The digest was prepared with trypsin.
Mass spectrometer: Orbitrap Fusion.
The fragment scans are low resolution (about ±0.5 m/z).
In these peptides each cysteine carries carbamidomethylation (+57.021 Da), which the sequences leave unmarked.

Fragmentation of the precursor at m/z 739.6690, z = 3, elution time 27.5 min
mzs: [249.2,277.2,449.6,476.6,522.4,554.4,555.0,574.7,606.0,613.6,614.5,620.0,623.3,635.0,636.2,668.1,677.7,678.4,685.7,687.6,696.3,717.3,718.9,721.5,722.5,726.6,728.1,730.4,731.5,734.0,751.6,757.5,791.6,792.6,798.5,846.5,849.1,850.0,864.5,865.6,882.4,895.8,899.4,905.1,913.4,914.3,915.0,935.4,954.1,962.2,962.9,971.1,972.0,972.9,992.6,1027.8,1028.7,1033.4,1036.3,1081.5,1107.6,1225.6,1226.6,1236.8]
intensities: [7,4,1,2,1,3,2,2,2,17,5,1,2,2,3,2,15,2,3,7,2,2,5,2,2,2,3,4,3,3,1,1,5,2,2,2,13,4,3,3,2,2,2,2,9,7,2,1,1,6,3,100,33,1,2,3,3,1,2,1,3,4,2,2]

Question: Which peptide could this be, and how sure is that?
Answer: YLDEDDIKPGTGDYEMVEK 0.99

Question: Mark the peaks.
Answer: 249.2 is a2, 277.2 is b2, 613.6 is y11²⁺, 636.2 is b5, 677.7 is y12²⁺, 791.6 is y14²⁺, 846.5 is b7-H2O, 849.1 is y15²⁺, 864.5 is b7, 913.4 is y7, 971.1 is y17²⁺, 1225.6 is y11, 1226.6 is y11+i

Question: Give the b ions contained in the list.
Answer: b2, b5 and b7.

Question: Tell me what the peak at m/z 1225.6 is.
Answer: The peak at m/z 1225.6 belongs to y11, i.e. the last 11 residues (PGTGDYEMVEK), charge 1+.

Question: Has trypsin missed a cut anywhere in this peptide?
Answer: No site was missed.

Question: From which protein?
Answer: Uncharacterized protein (B2M23_19710, A0AAC9QXN9), residues 81 to 99.